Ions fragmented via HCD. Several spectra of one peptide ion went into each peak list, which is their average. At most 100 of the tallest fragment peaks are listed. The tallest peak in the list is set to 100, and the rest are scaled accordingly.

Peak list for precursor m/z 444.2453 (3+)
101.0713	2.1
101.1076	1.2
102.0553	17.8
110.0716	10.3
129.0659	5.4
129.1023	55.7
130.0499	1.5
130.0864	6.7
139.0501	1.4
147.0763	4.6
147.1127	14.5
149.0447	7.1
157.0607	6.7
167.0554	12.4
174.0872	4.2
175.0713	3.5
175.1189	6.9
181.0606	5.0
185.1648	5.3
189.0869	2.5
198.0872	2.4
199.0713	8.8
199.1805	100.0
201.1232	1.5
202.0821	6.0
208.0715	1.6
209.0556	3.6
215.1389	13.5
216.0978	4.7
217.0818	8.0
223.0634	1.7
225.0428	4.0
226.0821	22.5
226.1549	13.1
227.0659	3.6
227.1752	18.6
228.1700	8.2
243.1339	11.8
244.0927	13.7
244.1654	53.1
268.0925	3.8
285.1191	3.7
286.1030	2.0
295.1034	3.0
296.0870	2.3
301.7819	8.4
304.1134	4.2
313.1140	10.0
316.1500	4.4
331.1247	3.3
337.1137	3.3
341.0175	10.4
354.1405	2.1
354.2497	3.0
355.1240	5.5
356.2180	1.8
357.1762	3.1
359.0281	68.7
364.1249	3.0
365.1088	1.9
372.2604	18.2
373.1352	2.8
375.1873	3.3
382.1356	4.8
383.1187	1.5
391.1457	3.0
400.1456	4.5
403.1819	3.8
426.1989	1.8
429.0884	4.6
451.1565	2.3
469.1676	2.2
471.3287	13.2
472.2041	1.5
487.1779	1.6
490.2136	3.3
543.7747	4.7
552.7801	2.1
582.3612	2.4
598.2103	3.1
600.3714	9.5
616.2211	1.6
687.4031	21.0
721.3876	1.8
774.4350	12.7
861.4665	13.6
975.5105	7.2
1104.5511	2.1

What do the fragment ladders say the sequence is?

With a charge of 3+, the precursor at m/z 444.2453 amounts to 1329.714 Da as a neutral molecule.

The y ions, taken from the C-terminus, build up from water plus a proton (19.018):
y1 147.1127: +128.0949 = K
y2 244.1654: +97.0527 = P
y3 372.2604: +128.0950 = K
y4 471.3287: +99.0683 = V
y5 600.3714: +129.0427 = E
y6 687.4031: +87.0317 = S
y7 774.4350: +87.0319 = S
y8 861.4665: +87.0315 = S
y9 975.5105: +114.0440 = N
y10 1104.5511: +129.0406 = E
Gap from the last y ion to MH+: 226.17 = a mass that would fit L/I + L/I

b ions: N-terminus first, starting mass one proton (1.007):
b2 227.1752: +226.1679 = a mass that would fit L/I + L/I
b3 356.2180: +129.0428 = E

Partial sequence: <226.1679>ENSSSEVKPK.

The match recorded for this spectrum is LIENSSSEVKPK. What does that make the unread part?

The gap of 226.1679 is LI, calculated 226.168.
Total: 1329.714 Da calculated, 1329.714 Da from the precursor.

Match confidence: secure
What each peak is: immonium K at 101.1076, immonium E at 102.0553, y1-18 at 129.1023, y1-17 at 130.0864, y1 at 147.1127, a2 at 199.1805, y2-18 at 226.1549, b2 at 227.1752, y2 at 244.1654, int SSE-18 at 286.1030, int SSE at 304.1134, int ENS-18 at 313.1140, int SEV at 316.1500, int ENS at 331.1247, y3-18 at 354.2497, b3 at 356.2180, int IEN at 357.1762, y3 at 372.2604, int SSSE at 391.1457, int SSEV at 403.1819, y4 at 471.3287, y10-18^2 at 543.7747, y10^2 at 552.7801, y5-18 at 582.3612, y5 at 600.3714, y6 at 687.4031, y7 at 774.4350, y8 at 861.4665, y9 at 975.5105, y10 at 1104.5511